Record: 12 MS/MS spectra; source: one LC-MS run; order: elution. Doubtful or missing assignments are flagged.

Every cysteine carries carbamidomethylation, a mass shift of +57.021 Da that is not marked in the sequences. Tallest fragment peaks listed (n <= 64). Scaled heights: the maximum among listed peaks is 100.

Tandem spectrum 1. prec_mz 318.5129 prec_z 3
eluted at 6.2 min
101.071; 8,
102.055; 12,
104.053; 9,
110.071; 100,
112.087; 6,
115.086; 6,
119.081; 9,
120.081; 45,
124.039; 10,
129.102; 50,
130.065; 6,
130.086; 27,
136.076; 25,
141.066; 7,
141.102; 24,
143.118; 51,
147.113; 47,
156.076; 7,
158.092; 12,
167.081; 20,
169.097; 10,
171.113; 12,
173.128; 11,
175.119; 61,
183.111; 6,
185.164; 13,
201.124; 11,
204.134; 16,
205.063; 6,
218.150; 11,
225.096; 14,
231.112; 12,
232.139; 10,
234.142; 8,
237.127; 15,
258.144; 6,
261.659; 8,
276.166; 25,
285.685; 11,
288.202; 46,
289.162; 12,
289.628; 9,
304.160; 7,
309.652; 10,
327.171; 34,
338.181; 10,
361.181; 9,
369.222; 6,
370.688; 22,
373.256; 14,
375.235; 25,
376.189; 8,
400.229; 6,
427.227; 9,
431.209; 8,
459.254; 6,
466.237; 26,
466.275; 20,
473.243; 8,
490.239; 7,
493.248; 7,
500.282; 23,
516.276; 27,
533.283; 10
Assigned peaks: 147.113: y1+, 234.142: y2+, 459.254: y4+, 516.276: y5+, 327.171: y6++, 370.688: y7++, 427.227: y8++, 129.102: y1-H2O+, 130.086: y1-NH3+, 185.164: a2+, 338.181: internal LSH, 101.071: Imm-Q, 110.071: Imm-H
Rank 1: VLSHGPQSK as its M+1 isotope
Est. probability: 99%

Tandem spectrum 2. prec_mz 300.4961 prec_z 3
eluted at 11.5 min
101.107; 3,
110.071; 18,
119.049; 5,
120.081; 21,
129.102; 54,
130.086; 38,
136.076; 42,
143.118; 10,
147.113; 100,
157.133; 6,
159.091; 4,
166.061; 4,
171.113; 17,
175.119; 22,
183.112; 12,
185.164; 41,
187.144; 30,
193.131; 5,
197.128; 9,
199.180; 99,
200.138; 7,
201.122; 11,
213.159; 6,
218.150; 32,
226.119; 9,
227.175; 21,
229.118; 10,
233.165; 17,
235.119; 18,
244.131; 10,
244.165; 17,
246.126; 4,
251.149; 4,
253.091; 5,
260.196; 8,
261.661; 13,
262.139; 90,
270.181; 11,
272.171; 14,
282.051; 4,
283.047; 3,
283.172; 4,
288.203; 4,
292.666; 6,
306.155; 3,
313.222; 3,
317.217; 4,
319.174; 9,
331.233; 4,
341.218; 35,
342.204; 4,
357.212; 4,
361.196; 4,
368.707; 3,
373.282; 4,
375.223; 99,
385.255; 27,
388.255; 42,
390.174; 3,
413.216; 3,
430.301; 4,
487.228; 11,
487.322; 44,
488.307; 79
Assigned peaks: 175.119: y1+, 272.171: y2+, 385.255: y3+, 193.131: y3++, 261.661: y4++, 319.174: y5++, 368.707: y6++, 110.071: Imm-H, 136.076: Imm-Y
Rank 1: YVDHIPR
Est. probability: 90%

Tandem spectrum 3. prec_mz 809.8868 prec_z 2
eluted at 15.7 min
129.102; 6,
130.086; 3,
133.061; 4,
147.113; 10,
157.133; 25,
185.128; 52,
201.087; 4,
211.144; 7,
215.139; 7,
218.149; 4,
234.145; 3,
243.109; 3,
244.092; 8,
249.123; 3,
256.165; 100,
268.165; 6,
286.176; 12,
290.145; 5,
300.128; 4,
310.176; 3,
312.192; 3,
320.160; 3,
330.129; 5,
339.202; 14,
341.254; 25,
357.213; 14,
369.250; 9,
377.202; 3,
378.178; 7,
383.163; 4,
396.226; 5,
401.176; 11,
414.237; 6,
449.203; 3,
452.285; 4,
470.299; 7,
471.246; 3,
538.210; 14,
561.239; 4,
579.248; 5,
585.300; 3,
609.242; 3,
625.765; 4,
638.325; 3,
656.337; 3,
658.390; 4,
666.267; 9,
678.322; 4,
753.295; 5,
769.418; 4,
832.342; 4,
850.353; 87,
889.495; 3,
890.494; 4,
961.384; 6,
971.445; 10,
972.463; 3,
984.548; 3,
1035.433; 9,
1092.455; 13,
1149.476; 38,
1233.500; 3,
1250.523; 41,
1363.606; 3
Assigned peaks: 147.113: y1+, 218.149: y2+, 378.178: y3+, 538.210: y4+, 609.242: y5+, 666.267: y6+, 753.295: y7+, 850.353: y8+, 1035.433: y10+, 1092.455: y11+, 1149.476: y12+, 1250.523: y13+, 625.765: y13++, 1363.606: y14+, 185.128: b2+, 256.165: b3+, 369.250: b4+, 470.299: b5+, 769.418: b9+, 129.102: y1-H2O+, 130.086: y1-NH3+, 832.342: y8-H2O+, 961.384: y9-NH3+, 1233.500: y13-NH3+, 452.285: b5-H2O+, 157.133: a2+, 341.254: a4+, 215.139: internal IT, 243.109: internal GGQ, 268.165: internal AIT-H2O, 286.176: internal AIT, 300.128: internal GGGQ, 357.213: internal AAIT
Rank 1: LAAITGGGQPSGACCAK
Est. probability: 99%

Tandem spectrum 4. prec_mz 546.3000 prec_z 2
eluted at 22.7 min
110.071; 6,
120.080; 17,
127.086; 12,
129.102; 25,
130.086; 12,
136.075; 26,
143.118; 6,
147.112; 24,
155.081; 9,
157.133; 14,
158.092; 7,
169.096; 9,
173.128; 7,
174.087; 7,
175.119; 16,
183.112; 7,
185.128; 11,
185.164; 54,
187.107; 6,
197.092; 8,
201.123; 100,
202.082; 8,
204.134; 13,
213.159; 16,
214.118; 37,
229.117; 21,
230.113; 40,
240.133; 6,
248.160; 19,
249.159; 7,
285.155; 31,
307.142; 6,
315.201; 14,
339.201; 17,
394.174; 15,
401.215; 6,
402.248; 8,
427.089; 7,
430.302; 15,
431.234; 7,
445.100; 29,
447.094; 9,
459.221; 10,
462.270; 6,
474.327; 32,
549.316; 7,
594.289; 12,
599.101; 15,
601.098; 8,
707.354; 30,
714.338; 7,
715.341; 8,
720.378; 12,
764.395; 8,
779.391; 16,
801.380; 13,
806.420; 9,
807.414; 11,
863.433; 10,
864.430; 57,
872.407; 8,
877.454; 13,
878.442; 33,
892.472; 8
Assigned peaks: 147.112: y1+, 307.142: y2+, 394.174: y3+, 594.289: y5+, 764.395: y7+, 878.442: y8+, 213.159: b2+, 129.102: y1-H2O+, 130.086: y1-NH3+, 185.164: a2+
Rank 1: IVNGLSISCK as its M+1 isotope
Est. probability: 90%

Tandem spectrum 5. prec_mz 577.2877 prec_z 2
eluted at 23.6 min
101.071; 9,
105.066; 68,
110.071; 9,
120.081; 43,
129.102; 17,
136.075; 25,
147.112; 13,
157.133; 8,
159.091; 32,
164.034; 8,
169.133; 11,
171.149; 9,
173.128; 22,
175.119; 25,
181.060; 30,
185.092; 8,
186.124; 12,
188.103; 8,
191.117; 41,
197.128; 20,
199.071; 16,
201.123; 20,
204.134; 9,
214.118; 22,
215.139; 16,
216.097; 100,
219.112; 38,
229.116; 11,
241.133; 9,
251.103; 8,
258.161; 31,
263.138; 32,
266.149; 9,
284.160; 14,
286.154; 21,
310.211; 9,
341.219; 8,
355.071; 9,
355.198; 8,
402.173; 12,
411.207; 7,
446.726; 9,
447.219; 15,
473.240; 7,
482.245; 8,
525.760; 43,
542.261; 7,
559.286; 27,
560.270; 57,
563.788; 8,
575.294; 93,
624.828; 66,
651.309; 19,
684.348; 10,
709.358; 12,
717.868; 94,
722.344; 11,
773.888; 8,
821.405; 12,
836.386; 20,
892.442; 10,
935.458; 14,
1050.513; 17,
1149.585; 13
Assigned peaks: 147.112: y1+, 447.219: y4+, 651.309: y6+, 722.344: y7+, 836.386: y8+, 935.458: y9+, 219.112: b2+, 129.102: y1-H2O+, 191.117: a2+, 101.071: Imm-Q, 120.081: Imm-F
Rank 1: AFVNAGFGQDK
Est. probability: 95%

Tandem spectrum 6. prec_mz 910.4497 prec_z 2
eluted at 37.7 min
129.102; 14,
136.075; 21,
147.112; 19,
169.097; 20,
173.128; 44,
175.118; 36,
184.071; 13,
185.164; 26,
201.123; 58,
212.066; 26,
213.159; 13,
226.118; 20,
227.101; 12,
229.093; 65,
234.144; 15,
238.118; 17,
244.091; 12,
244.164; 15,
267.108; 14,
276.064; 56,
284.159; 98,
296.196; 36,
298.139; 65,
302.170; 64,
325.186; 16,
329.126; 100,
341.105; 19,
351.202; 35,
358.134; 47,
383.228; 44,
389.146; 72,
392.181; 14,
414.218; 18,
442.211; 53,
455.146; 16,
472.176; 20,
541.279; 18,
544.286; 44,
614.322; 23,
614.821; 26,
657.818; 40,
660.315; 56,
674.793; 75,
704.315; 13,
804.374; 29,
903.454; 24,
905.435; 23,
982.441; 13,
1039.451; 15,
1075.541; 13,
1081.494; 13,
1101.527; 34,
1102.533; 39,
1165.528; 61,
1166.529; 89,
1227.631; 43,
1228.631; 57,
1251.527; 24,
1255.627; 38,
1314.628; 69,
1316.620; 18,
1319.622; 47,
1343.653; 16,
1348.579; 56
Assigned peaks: 175.118: y1+, 903.454: y7+, 1228.631: y10+, 614.821: y10++, 1343.653: y11+, 201.123: b2+, 296.196: b3-H2O+, 173.128: a2+, 136.075: Imm-Y
Rank 1: LSIYDPQ[+0.9840]VTEEQIQR
Est. probability: 25%
Could also be: ISIYDPQ[+0.9840]VTEEQIQR (prob. 25%)
The I/L forms fit the peaks equally well.

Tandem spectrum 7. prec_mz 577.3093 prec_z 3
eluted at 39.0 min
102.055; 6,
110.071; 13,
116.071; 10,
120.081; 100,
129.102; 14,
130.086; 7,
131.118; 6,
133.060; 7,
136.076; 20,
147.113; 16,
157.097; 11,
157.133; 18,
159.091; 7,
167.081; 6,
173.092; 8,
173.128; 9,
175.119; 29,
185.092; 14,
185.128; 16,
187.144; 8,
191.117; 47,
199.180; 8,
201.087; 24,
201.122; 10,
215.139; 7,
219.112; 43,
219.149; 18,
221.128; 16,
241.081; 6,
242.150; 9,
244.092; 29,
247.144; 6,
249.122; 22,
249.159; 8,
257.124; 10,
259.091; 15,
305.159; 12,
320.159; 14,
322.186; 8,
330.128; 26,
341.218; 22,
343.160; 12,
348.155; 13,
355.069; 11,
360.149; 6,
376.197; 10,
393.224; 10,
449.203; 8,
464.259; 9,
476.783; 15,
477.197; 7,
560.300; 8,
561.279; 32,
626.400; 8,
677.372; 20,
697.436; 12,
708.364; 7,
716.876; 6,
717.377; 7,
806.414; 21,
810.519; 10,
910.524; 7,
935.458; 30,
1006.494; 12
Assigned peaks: 147.113: y1+, 716.876: y13++, 185.092: b2+, 561.279: b11++, 129.102: y1-H2O+, 130.086: y1-NH3+, 116.071: y2-NH3++, 708.364: y13-NH3++, 167.081: b2-H2O+, 157.097: a2+, 110.071: Imm-H, 120.081: Imm-F, 717.377: y13++ 13C
Rank 1: PSITISDHNGVLFTTK
Est. probability: 45%

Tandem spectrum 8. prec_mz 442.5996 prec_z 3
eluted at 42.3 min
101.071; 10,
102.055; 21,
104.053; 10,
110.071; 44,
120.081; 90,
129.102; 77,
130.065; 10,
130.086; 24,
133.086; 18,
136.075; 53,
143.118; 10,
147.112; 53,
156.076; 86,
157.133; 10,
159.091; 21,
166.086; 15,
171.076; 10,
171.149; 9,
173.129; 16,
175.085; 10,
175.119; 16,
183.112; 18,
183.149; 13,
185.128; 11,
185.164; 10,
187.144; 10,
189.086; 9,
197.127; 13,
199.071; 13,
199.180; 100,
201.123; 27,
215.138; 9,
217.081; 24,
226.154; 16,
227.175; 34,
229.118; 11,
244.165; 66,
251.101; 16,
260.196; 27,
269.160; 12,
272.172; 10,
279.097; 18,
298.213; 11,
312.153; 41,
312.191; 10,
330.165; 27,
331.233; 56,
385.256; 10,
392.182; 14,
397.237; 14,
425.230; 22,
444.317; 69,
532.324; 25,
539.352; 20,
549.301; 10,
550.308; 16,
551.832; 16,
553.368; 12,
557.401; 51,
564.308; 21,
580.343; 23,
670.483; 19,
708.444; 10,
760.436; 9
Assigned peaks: 156.076: y1+, 269.160: y2+, 580.343: y5+, 708.444: y6+, 550.308: y9++, 227.175: b2+, 199.180: a2+, 312.191: internal PTL, 392.182: internal LDY, 110.071: Imm-H, 136.075: Imm-Y
Rank 1: LLDYIKPTLIH
Est. probability: 65%

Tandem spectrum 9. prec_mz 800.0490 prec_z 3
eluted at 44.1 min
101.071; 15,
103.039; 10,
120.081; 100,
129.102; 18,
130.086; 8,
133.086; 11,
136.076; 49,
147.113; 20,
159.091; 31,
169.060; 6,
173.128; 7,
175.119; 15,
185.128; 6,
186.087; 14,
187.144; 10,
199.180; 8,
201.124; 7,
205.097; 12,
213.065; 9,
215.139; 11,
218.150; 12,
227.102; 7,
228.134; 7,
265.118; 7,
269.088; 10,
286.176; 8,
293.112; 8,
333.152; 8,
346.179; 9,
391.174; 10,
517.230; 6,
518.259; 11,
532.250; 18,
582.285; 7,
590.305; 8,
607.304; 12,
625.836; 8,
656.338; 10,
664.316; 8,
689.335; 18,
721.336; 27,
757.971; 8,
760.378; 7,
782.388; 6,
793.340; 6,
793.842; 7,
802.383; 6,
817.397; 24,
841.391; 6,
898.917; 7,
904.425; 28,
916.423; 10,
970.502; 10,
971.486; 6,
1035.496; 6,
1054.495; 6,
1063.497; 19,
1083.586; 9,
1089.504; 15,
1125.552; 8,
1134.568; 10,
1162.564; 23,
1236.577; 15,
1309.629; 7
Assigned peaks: 147.113: y1+, 218.150: y2+, 689.335: y6+, 760.378: y7+, 817.397: y8+, 904.425: y9+, 1089.504: y11+, 1236.577: y12+, 186.087: b2+, 590.305: b5+, 802.383: b7+, 916.423: b8+, 1063.497: b9+, 532.250: b9++, 1162.564: b10+, 1309.629: b11+, 129.102: y1-H2O+, 130.086: y1-NH3+, 201.124: y2-NH3+, 169.060: b2-NH3+, 1035.496: a9+, 1134.568: a10+, 205.097: internal FG, 101.071: Imm-Q, 120.081: Imm-F, 159.091: Imm-W
Rank 1: GQTFRPDNFVFGQSGAGNNWAK
Est. probability: 99%

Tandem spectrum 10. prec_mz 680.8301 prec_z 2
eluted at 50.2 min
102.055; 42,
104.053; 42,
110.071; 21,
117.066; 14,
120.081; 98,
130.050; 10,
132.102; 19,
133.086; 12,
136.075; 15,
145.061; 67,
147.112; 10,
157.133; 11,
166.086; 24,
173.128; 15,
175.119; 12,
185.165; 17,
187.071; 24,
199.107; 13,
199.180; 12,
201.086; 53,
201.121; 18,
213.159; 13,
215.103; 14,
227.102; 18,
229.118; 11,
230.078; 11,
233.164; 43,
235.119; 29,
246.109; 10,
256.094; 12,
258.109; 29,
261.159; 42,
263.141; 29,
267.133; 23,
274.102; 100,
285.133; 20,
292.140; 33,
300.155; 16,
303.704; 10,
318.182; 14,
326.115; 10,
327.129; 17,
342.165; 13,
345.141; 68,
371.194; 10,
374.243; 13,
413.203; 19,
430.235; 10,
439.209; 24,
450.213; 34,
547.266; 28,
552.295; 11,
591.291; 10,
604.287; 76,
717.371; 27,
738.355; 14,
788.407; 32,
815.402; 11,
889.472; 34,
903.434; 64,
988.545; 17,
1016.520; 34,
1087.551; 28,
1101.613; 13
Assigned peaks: 166.086: y1+, 450.213: y3+, 547.266: y4+, 604.287: y5+, 717.371: y6+, 788.407: y7+, 903.434: y8+, 1016.520: y9+, 1087.551: y10+, 145.061: b2+, 274.102: b3+, 345.141: b4+, 256.094: b3-H2O+, 327.129: b4-H2O+, 117.066: a2+, 246.109: a3+, 187.071: internal GE, 201.086: internal EA, 201.121: internal LD-CO, 229.118: internal LD, 235.119: internal PH, 258.109: internal GEA, 285.133: internal HF, 292.140: internal GPH, 300.155: internal ALD, 371.194: internal GEAL, 439.209: internal GPHF, 102.055: Imm-E, 110.071: Imm-H, 120.081: Imm-F
Rank 1: SGEALDAIGPHFF
Est. probability: 99%

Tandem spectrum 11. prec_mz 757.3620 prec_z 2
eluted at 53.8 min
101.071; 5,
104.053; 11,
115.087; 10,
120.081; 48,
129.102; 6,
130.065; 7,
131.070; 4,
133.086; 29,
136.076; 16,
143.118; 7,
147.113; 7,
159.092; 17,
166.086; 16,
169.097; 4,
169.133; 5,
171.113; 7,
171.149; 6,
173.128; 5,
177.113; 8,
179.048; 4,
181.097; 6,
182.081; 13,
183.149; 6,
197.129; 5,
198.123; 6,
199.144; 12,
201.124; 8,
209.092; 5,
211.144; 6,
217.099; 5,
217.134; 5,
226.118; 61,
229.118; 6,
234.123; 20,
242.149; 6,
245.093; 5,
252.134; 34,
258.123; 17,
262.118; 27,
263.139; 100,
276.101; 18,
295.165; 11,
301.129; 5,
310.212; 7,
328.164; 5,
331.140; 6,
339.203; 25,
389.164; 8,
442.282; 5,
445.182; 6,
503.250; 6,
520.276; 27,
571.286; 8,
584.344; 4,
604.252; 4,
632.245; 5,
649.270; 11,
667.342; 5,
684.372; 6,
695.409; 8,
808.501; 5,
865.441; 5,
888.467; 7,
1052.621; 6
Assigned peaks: 182.081: y1+, 295.165: y2+, 520.276: y4+, 667.342: y5+, 865.441: y7+, 262.118: b2+, 649.270: b5+, 503.250: y4-NH3+, 245.093: b2-NH3+, 331.140: b3-H2O+, 445.182: b4-H2O+, 632.245: b5-NH3+, 234.123: a2+, 339.203: internal PQL, 571.286: internal PTFPQ, 684.372: internal PTFPQL, 101.071: Imm-Q, 120.081: Imm-F, 136.076: Imm-Y, 159.092: Imm-W
Rank 1: NFSNWPTFPQLY
Est. probability: 99%

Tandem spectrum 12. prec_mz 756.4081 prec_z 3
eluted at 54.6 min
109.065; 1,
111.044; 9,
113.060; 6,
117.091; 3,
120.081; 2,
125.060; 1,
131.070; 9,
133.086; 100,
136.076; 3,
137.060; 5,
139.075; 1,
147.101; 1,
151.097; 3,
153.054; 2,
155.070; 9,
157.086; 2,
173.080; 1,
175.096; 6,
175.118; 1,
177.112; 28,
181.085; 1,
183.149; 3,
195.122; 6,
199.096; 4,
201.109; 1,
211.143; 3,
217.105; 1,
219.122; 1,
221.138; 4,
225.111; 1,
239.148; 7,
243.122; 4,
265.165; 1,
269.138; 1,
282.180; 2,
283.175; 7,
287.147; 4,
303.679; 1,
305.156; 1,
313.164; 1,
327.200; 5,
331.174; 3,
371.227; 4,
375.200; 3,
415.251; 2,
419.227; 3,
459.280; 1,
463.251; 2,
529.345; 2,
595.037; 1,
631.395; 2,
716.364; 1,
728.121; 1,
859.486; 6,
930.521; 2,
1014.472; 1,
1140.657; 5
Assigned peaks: 175.118: y1+, 631.395: y5+, 859.486: y7+, 930.521: y8+, 1140.657: y10+, 1014.472: b9+, 305.156: y2-NH3+, 120.081: Imm-F
Rank 1: MQGIQVDNQLPLAPMPVLFR
Est. probability: 70%

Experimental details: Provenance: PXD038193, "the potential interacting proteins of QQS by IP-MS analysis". Derived from Arabidopsis thaliana. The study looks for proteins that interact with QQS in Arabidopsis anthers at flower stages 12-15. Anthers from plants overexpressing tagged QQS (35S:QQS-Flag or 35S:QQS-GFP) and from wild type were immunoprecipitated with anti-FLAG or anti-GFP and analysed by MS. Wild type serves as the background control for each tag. The sample: material: anthers; time: flower stage 12-15; genotype: QQS overexpression (35S:QQS-Flag); extract: anti-FLAG immunoprecipitation. Proteins were proteolysed with trypsin. Run on LTQ, fragmented with HCD.